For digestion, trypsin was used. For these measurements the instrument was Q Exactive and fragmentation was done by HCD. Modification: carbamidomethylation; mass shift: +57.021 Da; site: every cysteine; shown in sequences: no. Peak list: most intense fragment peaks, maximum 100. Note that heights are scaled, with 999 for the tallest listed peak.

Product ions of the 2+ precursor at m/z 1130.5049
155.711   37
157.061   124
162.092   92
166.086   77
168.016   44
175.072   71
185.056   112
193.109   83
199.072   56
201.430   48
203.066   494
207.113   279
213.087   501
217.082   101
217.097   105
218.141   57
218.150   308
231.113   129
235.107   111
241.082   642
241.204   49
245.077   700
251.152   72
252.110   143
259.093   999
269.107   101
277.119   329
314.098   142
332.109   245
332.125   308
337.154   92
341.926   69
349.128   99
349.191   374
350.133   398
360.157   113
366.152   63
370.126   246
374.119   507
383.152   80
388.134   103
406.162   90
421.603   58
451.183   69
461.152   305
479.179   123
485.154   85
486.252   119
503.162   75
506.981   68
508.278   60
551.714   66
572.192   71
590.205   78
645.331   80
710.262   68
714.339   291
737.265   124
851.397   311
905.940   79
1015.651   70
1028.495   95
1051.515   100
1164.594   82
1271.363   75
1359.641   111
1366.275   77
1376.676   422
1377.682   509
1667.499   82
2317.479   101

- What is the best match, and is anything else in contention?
  FSDEEEFPDLSLHNNHMAK
Probability correct: 99%

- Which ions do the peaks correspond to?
  218.150 [y2], 349.191 [y3], 486.252 [y4], 714.339 [y6], 851.397 [y7], 1051.515 [y9], 1164.594 [y10], 1376.676 [y12], 235.107 [b2], 350.133 [b3], 479.179 [b4], 737.265 [b6], 1359.641 [y12-NH3], 217.097 [b2-H2O], 332.125 [b3-H2O], 590.205 [b5-H2O], 207.113 [a2], 451.183 [a4], 314.098 [SDE-H2O internal], 332.109 [SDE internal], 360.157 [FPD internal], 366.152 [HNN internal], 370.126 [EEE-H2O internal], 374.119 [DEE internal], 383.152 [NHM internal], 388.134 [EEE internal], 406.162 [EEF internal], 461.152 [SDEE internal], 503.162 [DEEE internal], 1377.682 [y12 M+1]

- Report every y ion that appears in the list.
  y2, y3, y4, y6, y7, y9, y10 and y12.